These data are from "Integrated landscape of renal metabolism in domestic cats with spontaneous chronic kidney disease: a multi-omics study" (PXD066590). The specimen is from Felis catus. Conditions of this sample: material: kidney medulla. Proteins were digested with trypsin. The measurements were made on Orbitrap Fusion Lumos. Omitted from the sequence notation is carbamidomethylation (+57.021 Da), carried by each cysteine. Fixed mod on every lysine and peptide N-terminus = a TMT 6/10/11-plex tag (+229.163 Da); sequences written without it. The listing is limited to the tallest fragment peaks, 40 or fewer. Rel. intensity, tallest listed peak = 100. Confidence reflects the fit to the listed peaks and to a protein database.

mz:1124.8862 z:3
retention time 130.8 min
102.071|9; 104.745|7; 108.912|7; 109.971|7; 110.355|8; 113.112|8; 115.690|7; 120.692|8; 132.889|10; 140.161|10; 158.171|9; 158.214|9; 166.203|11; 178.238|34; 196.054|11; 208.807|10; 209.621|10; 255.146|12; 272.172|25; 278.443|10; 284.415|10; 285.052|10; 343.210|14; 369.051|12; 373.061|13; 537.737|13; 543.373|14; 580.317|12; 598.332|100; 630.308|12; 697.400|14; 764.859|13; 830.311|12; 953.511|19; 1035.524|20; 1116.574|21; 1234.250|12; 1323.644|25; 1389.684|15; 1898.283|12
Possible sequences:
1. VTISCTGSSSNIGGGNYVSWYQQVPGTAPR: 0.90
Calculated monoisotopic mass: 3371.6407 Da | Share of listed intensity explained: 49% | Backbone bonds with an ion: 10 of 29 | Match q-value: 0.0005 | From protein: Ig-like domain-containing protein (A0ABI7XQS5) | Organism: Felis catus
Fragment matches: y2-NH3 at 255.15 | y2 at 272.17 | y3 at 343.21 | b3 at 543.37 | y6-H2O at 580.32 | y6 at 598.33 | y7 at 697.40 | y9 at 953.51 | b8 at 1035.52 | y10 at 1116.57 | b11 at 1323.64 | y12 at 1389.68